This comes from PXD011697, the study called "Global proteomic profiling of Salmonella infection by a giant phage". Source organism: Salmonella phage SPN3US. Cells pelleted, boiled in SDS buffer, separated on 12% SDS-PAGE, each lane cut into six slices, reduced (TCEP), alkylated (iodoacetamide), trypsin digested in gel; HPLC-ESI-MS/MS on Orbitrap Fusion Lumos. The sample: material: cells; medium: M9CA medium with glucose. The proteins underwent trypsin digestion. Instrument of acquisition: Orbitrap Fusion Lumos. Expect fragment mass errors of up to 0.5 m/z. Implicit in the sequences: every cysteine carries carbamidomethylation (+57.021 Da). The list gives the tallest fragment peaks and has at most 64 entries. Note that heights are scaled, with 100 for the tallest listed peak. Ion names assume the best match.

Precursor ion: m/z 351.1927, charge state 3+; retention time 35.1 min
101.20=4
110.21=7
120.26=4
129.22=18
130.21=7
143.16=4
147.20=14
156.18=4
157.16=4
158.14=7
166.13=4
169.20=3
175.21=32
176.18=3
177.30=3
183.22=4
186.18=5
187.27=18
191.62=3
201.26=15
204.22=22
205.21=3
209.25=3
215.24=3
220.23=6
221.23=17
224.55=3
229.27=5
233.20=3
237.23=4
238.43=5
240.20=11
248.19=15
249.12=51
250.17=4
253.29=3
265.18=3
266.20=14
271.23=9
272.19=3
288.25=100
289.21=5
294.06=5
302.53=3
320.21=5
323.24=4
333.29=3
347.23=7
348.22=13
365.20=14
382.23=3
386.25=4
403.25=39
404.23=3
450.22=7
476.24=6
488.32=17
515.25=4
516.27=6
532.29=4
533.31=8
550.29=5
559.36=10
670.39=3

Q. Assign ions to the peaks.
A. [(157.16, "y1-H2O"), (158.14, "y1-NH3"), (175.21, "y1"), (248.19, "b2-H2O"), (249.12, "b2-NH3"), (266.20, "b2"), (271.23, "y2-NH3 or y5-H2O 2+"), (288.25, "y2"), (347.23, "b3-H2O"), (348.22, "b3-NH3"), (365.20, "b3"), (386.25, "y3-NH3"), (403.25, "y3"), (404.23, "y3 M+1"), (533.31, "b5-NH3"), (550.29, "b5"), (559.36, "y5")]

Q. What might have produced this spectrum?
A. {"QHVQGVDIR": "secure"}

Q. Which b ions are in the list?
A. b2, b3 and b5.